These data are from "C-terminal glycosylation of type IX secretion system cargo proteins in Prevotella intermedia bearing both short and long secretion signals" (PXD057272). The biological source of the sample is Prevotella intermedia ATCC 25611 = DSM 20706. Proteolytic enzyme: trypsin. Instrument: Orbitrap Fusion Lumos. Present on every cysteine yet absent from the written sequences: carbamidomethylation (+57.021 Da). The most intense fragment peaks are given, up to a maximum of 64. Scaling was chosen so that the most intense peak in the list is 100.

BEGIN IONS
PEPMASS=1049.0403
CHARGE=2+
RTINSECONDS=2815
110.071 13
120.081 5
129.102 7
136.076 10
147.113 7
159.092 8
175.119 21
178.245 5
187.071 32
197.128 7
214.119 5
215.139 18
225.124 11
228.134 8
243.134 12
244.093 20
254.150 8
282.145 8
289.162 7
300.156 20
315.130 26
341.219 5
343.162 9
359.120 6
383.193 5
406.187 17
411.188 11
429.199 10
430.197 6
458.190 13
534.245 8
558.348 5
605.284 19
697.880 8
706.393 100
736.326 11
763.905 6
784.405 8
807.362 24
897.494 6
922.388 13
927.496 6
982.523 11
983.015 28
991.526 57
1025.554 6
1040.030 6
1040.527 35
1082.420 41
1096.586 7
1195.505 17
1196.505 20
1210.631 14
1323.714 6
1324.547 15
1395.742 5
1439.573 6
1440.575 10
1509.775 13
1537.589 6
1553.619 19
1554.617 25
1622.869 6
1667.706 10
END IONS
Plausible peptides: {"DQAE[+14.0157]IDALNAQINELRNR": 0.90}
Mass error: +2.4 ppm
Order not shown by the fragments: A7-E14, L15-R16
Fragment matches: 175.119 y1 +R; 289.162 y2 +N; 558.348 y4 +LR; 706.393 y12(2+); 763.905 y13(2+) +D; 927.496 y16(2+) +AE[+14.0157]I; 991.526 y17(2+) +Q; 244.093 b2 +DQ; 315.130 b3 +A; 458.190 b4 +E[+14.0157]; 784.405 y6-17; 897.494 y7-17; 1025.554 y8-17; 1096.586 y9-17; 1210.631 y10-17; 1323.714 y11-17; 697.880 y12-17(2+); 1509.775 y13-17; 1622.869 y14-17; 982.523 y17-18(2+); 983.015 y17-17(2+); 430.197 a4; 1040.030 parent-18(2+); 1040.527 parent-17(2+); 187.071 int. DA; 215.139 int. EL-28; 225.124 int. EL-18; 228.134 int. LN; 243.134 int. EL; 300.156 int. IDA; 343.162 int. QAE[+14.0157]